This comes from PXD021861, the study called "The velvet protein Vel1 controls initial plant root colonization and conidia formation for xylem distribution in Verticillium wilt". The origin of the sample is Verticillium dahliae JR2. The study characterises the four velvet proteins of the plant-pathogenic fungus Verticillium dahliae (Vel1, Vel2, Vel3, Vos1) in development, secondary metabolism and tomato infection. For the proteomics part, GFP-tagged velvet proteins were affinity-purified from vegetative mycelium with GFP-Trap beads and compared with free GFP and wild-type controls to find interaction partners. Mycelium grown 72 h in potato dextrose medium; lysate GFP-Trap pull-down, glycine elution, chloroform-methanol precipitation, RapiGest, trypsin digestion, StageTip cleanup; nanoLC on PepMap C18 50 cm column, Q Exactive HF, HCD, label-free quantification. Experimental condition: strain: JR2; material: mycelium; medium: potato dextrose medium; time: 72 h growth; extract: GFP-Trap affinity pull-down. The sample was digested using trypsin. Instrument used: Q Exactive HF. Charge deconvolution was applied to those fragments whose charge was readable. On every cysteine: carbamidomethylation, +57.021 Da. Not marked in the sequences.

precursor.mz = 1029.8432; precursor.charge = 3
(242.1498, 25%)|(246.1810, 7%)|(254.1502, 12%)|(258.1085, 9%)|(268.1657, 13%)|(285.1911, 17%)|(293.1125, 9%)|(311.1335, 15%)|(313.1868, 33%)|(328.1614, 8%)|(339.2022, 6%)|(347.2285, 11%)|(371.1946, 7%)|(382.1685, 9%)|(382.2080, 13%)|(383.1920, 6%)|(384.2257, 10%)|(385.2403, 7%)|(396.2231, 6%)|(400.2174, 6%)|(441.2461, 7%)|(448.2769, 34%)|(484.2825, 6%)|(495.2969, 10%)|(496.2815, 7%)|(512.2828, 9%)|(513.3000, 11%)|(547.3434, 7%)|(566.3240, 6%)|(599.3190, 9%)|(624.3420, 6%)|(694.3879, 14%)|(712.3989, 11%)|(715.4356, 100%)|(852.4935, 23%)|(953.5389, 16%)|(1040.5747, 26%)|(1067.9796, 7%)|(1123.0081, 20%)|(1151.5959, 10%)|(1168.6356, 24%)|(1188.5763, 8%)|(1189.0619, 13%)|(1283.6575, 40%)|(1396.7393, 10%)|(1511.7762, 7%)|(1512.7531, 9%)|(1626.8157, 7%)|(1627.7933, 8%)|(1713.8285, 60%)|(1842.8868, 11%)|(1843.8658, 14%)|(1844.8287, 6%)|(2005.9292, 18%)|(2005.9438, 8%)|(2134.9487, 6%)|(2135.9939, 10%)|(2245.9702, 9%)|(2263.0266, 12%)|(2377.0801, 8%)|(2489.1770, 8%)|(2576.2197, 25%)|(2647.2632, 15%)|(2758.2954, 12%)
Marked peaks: internal LQ (242.1498) | y2 (246.1810) | internal QE (258.1085) | internal PAV (268.1657) | a4 (285.1911) | internal EY (293.1125) | b4 (313.1868) | y3 (347.2285) | internal IQE (371.1946) | internal AALQ (384.2257) | internal LQAS (400.2174) | b5 (441.2461) | y4 (448.2769) | b6 (512.2828) | y5 (547.3434) | b7 (599.3190) | b8-H2O (694.3879) | b8 (712.3989) | y7 (715.4356) | y8 (852.4935) | b10 (953.5389) | y10 (1040.5747) | y19++ (1067.9796) | y20-H2O++ (1123.0081) | y11-NH3 (1151.5959) | y11 (1168.6356) | y21++ (1188.5763) | y12 (1283.6575) | y13 (1396.7393) | y14 (1511.7762) | y15 (1626.8157) | y16 (1713.8285) | y17 (1842.8868) | y18 (2005.9292) | b20 (2134.9487) | y20 (2263.0266) | y22 (2489.1770) | y23 (2576.2197) | y24 (2647.2632) | y25-NH3 (2758.2954)
Proposed sequence: GAALQASLIQEYESDDIDQSTHPAVTTVK
Assignment confidence: 98%
Chemical formula: C132H211N35O50; Calculated monoisotopic mass: 3086.5044 Da; Intensity explained: 77%; Bonds covered: 23 of 28; Neutral mass: 3086.508 Da; Residues the ladder does not order: G1-L4, P23-A24, V28-K29